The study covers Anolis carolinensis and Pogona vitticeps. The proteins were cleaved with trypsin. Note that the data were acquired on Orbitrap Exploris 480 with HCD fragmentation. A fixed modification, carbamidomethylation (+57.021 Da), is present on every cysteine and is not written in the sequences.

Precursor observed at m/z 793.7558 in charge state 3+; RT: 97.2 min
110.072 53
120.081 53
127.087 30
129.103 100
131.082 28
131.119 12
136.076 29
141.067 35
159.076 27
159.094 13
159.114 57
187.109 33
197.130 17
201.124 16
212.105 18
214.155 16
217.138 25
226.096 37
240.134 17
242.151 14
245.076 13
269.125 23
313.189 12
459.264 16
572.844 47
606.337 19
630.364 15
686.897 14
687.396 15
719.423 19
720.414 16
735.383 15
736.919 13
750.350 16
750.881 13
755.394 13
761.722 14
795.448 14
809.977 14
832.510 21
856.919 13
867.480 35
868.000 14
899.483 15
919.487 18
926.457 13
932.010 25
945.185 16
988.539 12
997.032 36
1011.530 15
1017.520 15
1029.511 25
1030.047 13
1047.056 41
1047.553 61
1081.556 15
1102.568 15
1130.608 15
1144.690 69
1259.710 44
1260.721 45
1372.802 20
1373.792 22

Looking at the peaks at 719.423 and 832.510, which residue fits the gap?
Delta = 113.087; match: leucine or isoleucine (L/I) (residue mass 113.084).

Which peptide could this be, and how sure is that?
GTQTEEDFVIDPSKLLFNGLR
Reliability: fairly confident

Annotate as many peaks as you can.
120.081 -> imm(F) | 131.082 -> a2 | 141.067 -> b2-H2O | 159.076 -> b2 | 269.125 -> b3-H2O | 313.189 -> internal PSK | 459.264 -> y4 | 572.844 -> y10^2+ | 606.337 -> y5 | 630.364 -> y11^2+ | 686.897 -> y12^2+ | 687.396 -> y12^2+ iso1 | 719.423 -> y6 | 809.977 -> y14^2+ | 832.510 -> y7 | 867.480 -> y15^2+ | 932.010 -> y16^2+ | 1047.056 -> y18^2+ | 1047.553 -> y18^2+ iso1 | 1102.568 -> y19-NH3^2+ | 1144.690 -> y10 | 1259.710 -> y11 | 1260.721 -> y11 iso1 | 1372.802 -> y12

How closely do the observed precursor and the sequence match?
Using the theoretical m/z of 793.7445, one obtains an error of +14.2 ppm.